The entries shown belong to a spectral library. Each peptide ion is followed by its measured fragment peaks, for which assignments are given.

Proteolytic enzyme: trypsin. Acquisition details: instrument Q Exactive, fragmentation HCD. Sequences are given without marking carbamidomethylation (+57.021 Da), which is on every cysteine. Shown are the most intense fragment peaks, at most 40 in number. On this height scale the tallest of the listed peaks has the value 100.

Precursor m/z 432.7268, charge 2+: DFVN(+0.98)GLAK
66.928 = 2;
70.066 = 4;
72.081 = 15 <imm V>;
74.061 = 2;
84.081 = 4 <imm K-NH3>;
86.097 = 20 <imm L/I>;
88.040 = 4 <a1>;
96.773 = 8;
98.984 = 5;
110.071 = 1;
120.080 = 22 <imm F>;
129.101 = 7 <y1-H2O>;
130.086 = 3 <y1-NH3>;
143.117 = 2 <int GL-CO>;
147.112 = 8 <y1>;
159.091 = 2;
171.112 = 2 <int GL>;
175.086 = 6;
175.118 = 5;
190.085 = 3;
197.127 = 2;
200.139 = 3 <y2-H2O>;
201.122 = 1 <y2-NH3>;
208.952 = 1;
210.950 = 1;
217.097 = 6;
218.149 = 15 <y2>;
219.149 = 5;
235.107 = 100 <a2>;
245.090 = 3 <b2-H2O>;
263.101 = 19 <b2>;
272.122 = 4 <int VN(+0.98)G>;
286.138 = 5 <int N(+0.98)GL>;
316.164 = 3;
357.174 = 4 <int N(+0.98)GLA>;
357.212 = 2;
385.206 = 2 <int VN(+0.98)GL>;
388.254 = 14 <y4>;
503.280 = 27 <y5>;
602.347 = 49 <y6>
ID confidence: near certain